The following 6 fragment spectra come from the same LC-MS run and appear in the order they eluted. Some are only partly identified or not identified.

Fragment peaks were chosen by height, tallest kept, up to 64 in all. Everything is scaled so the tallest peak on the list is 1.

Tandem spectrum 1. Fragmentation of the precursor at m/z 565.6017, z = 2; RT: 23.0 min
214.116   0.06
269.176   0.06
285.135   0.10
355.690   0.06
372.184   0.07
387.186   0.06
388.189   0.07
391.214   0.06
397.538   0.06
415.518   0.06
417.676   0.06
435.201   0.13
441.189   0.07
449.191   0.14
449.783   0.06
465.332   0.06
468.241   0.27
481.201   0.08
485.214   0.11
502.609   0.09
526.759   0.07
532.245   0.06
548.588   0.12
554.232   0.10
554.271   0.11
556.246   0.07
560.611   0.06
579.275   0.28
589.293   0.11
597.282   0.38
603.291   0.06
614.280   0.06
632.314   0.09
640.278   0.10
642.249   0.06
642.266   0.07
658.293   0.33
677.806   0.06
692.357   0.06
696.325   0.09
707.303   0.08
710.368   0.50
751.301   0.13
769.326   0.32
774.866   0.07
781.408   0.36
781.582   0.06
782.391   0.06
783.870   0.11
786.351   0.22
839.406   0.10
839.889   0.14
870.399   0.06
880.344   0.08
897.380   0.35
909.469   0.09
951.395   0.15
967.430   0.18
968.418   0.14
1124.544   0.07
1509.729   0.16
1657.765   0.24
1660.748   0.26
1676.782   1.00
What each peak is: -
Leading candidate: no peptide assigned

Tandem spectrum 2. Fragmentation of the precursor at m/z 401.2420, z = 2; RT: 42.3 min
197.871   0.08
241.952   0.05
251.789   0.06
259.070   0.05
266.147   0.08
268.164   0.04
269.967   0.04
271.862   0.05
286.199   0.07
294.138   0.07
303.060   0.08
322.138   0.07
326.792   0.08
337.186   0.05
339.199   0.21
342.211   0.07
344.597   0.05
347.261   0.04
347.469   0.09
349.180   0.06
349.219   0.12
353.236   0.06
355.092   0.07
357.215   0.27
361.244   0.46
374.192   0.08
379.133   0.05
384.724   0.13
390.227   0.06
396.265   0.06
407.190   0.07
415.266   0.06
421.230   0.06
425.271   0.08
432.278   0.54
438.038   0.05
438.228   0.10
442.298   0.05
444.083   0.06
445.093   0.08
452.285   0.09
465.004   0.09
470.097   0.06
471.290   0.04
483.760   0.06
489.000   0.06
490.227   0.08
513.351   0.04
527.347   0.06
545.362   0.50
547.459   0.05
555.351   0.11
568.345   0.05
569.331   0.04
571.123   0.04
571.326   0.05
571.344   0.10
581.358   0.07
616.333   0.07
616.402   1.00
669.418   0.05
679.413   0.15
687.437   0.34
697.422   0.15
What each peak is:
342.211 a3
432.278 y4
527.347 y5-H2O
545.362 y5
568.345 b5
Leading candidate: QQLVVSK 0.25

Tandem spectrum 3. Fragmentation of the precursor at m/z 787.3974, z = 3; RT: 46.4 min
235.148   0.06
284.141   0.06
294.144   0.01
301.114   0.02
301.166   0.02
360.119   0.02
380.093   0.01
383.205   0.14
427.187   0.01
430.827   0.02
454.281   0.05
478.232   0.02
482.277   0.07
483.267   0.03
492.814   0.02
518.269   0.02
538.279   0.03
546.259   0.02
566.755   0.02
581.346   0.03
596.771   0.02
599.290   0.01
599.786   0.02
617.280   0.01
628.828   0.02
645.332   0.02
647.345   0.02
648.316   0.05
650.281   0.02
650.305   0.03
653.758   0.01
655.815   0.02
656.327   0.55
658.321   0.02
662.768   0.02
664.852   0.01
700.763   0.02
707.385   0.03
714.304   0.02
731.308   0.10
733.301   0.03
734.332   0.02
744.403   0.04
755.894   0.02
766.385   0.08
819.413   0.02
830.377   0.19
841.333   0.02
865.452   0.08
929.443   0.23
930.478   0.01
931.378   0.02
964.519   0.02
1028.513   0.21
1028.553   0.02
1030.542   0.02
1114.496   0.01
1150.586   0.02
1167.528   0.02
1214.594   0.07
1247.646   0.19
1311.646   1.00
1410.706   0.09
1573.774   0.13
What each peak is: -
Leading candidate: unknown

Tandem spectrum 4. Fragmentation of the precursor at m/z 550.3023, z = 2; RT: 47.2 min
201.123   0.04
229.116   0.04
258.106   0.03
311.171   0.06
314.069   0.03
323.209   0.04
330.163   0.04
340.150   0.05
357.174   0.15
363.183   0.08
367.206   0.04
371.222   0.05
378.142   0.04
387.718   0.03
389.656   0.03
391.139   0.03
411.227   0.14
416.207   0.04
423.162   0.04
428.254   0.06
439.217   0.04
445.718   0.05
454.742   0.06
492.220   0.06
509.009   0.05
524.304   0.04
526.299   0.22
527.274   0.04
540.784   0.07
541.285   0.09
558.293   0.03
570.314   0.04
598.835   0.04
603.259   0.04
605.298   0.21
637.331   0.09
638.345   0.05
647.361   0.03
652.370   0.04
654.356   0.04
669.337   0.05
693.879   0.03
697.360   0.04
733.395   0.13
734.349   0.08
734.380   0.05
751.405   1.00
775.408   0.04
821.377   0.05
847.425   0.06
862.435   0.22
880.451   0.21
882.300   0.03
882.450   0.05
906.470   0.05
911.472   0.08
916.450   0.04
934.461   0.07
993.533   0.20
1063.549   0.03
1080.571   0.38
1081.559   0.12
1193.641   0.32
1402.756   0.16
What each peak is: -
Leading candidate: unassigned

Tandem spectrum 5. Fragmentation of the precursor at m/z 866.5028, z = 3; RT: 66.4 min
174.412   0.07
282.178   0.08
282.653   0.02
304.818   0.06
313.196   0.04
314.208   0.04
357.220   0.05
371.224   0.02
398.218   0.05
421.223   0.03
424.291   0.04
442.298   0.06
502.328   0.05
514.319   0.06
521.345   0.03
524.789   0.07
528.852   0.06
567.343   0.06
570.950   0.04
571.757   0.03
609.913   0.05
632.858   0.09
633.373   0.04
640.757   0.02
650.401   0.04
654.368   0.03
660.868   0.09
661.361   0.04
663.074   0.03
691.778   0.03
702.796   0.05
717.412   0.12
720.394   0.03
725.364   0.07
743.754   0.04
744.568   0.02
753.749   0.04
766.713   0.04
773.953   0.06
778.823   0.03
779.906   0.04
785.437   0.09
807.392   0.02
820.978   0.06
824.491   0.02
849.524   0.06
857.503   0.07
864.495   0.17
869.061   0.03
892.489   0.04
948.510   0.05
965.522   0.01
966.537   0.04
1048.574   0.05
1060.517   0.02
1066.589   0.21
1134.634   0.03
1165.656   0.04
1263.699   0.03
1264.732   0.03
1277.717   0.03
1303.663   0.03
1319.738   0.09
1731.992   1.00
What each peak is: -
Leading candidate: no confident match

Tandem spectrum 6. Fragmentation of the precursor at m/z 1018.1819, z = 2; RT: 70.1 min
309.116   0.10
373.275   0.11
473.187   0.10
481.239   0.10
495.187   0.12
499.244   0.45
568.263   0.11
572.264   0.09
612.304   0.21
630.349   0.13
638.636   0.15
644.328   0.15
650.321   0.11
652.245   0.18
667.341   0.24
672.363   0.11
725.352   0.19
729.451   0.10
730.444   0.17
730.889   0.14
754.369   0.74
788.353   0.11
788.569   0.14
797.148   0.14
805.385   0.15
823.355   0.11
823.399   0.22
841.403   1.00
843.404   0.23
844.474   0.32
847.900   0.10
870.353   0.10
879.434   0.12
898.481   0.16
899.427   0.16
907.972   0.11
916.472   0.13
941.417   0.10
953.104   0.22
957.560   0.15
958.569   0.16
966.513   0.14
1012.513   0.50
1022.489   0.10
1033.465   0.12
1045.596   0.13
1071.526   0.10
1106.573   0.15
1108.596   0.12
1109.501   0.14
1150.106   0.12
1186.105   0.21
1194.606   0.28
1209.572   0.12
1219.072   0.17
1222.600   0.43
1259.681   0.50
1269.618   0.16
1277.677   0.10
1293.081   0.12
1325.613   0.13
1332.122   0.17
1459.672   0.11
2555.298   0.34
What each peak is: -
Leading candidate: not identified
Some peaks fit a peptide that may have been co-isolated: LQEQPASSPQGVQQDTVSQSLDQEVLLK (3+), giving b6 667.341, y6 729.451, b7 754.369, b8 841.403, y7 844.474, y8 957.560, b12 1222.600, y11 1259.681

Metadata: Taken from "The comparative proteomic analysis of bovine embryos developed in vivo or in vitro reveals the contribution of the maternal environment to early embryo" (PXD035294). Derived from Bos taurus. The study compares the proteome of bovine embryos developed in vivo (recovered from superovulated, inseminated donors) with embryos produced in vitro, to assess the maternal contribution to early development. Pools of 4 grade-1 embryos at five stages (4-6 cell, 8-12 cell, morula, compact morula, blastocyst) were analysed by label-free quantitative nanoLC-MS/MS, with 3-4 pools per origin and stage. Sample conditions: material: pool of 4 embryos; time: blastocyst. enzyme=trypsin. The experiment used timsTOF as its mass spectrometer.